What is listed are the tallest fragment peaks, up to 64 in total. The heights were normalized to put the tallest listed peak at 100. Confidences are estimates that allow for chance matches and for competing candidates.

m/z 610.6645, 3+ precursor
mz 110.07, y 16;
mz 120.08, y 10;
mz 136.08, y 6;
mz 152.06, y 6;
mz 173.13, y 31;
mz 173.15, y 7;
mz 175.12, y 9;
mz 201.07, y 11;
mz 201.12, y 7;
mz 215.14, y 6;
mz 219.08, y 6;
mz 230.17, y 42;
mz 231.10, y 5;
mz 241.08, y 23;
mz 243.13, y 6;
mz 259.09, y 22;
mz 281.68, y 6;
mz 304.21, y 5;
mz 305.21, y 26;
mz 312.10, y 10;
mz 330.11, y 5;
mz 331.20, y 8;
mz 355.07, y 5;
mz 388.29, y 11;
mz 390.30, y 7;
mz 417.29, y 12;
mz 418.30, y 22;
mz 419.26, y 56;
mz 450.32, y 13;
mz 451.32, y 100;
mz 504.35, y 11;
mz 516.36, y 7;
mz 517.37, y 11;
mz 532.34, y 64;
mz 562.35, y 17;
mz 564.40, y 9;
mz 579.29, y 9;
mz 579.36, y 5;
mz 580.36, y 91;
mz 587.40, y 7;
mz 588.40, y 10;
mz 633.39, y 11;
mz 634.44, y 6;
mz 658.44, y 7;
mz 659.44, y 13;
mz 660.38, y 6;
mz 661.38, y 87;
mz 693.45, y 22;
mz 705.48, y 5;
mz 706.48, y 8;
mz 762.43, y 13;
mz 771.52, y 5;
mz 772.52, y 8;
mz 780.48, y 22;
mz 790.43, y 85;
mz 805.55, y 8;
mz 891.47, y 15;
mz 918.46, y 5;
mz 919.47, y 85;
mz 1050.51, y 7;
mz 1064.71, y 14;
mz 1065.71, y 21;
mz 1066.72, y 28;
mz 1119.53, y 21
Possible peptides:
- [TMTpro]-NLEEEMSLEK[TMTpro]	0.99
Formula: C66[13C]14H134N14[15N]4O27S | Mass error: -1.1 ppm | Bonds covered: 9 of 9 | Observed mass: 1828.972 Da
Peaks accounted for:
ion	m/z
y1	451.32
y2	580.36
b3	661.38
b5	919.47
b4	790.43
b2	532.34
b1	419.26
int(SL-CO)	173.13
cleaved tag	305.21
int(EE-H2O)	241.08
int(EE)	259.09
y3	693.45
y4	780.48
b7-H2O	1119.53
y2-H2O	562.35
a5	891.47
a4	762.43
int(MS-H2O)	201.07
a2	504.35
a3	633.39
int(SL)	201.12
b6	1050.51
y2-H2O(2+)	281.68
int(LE)	243.13
int(MS)	219.08
int(LE-CO)	215.14
int(EE-CO)	231.10

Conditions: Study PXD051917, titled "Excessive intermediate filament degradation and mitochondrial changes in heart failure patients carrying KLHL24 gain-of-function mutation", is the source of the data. The sample originates from Homo sapiens. Enzymatic digestion was performed using trypsin. The spectra come from Orbitrap Exploris 480, and fragmentation was by HCD.